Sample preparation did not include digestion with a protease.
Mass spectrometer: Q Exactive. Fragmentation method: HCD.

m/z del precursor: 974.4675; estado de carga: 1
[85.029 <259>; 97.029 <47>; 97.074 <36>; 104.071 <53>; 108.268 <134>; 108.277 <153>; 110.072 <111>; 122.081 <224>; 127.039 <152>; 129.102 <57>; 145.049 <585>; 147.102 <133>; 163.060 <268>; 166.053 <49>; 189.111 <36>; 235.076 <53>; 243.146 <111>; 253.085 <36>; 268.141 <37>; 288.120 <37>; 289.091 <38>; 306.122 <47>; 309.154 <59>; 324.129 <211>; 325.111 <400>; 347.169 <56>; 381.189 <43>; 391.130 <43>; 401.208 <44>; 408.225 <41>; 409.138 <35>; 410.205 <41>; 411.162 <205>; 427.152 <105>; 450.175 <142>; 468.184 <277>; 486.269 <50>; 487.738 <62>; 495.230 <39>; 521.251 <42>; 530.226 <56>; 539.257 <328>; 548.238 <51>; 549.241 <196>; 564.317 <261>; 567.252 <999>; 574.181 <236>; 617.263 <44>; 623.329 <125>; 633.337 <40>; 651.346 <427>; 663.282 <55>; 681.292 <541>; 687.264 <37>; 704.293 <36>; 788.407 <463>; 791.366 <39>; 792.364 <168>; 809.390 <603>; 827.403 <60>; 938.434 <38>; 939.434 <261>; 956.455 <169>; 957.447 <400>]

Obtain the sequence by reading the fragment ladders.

The precursor's neutral mass is 973.460 Da, given m/z 974.4675 and charge 1+.

Reading the y ions from the C-terminus, with water plus a proton (19.018) as the start:
y(n) 408.225: +389.207 = a gap that this step does not resolve
y(n) 564.317: +156.092 = a gap (could be R, or G + V, in either order)
y(n) 651.346: +87.029 = S
y(n) 788.407: +137.061 = H
Final y -> MH+: 186.06 = a gap (could be W, or A + D, or E + G, in either order)

b series, N-terminal end first, starting from the mass of a proton (1.007):
b(n) 324.129: +323.122 = a gap (could be H + W, in either order)
b(n) 411.162: +87.033 = S
b(n) 468.184: +57.022 = G
b(n) 567.252: +99.068 = V
b(n) 681.292: +114.040 = N
b(n) 809.390: +128.098 = K
The whole peptide (MH+ - H2O) lies 147.07 above the last b ion, matching F

Putting the steps together: {186.06}HSGVNKF. This is not a full sequence.

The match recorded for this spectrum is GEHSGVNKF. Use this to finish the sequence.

186.06 Da is GE, whose residues add up to 186.064.
Total: 973.462 Da calculated, 973.460 Da from the precursor.

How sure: 99%
Interpreted peaks:
110.072,immonium H
243.146,int. NK
324.129,b3
381.189,int. HSGV
408.225,y3
411.162,b4
450.175,b5-H2O
468.184,b5
539.257,a6
549.241,b6-H2O
564.317,y5
567.252,b6
633.337,y6-H2O
651.346,y6
663.282,b7-H2O
681.292,b7
788.407,y7
792.364,b8-NH3
809.390,b8
956.455,precursor-H2O
957.447,precursor-NH3